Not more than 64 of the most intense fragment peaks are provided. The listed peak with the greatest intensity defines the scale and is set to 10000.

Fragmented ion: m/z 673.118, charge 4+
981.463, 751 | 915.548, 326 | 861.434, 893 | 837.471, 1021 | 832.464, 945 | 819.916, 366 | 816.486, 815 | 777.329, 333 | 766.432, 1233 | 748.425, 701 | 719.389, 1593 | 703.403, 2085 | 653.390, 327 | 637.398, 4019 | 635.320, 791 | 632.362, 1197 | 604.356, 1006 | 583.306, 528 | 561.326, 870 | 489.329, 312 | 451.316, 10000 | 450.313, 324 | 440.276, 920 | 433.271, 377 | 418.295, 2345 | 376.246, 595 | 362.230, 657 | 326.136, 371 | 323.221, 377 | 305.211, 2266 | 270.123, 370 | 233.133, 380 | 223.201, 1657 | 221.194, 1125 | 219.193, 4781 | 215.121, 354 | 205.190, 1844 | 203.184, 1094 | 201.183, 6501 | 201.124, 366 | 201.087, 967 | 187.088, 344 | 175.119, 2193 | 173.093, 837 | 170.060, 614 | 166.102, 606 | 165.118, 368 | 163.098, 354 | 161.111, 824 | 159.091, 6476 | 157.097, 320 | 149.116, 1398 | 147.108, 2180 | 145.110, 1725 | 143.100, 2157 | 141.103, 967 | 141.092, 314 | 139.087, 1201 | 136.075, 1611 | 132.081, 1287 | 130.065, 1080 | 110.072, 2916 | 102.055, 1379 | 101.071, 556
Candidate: [iTRAQ8plex]-LADDLINAGHGDAATIAEWK[iTRAQ8plex] - almost certain, 99%
Bonds covered: 10 of 19 | Protein match: Spectrin beta chain (A0A3Q1EEU2) | Location: 1680-1699 | Observed mass: 2688.443 Da | Stretches of unproven order: I6-A14, T15-I16
Assignments:
451.316: y_1
637.398: y_2
766.432: y_3
837.471: y_4
418.295: b_1
489.329: b_2
604.356: b_3
719.389: b_4
832.464: b_5
819.916: b_14^2
748.425: y_3-H2O
861.434: b_15-H2O^2
102.055: imm. E
110.072: imm. H
159.091: imm. W
305.211: tag ion

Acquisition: Organism of origin: Acanthochromis polyacanthus. Sample details: material: whole brain; time: juvenile, 5 weeks old; extract: protein, tryptic peptides, SCX fractionated; mixed channels: control and elevated CO2 (short-term, long-term, inter-generational) for sensitive and tolerant parental phenotypes. The peptides result from digestion with trypsin. Measurements were performed with Q Exactive HF as the instrument.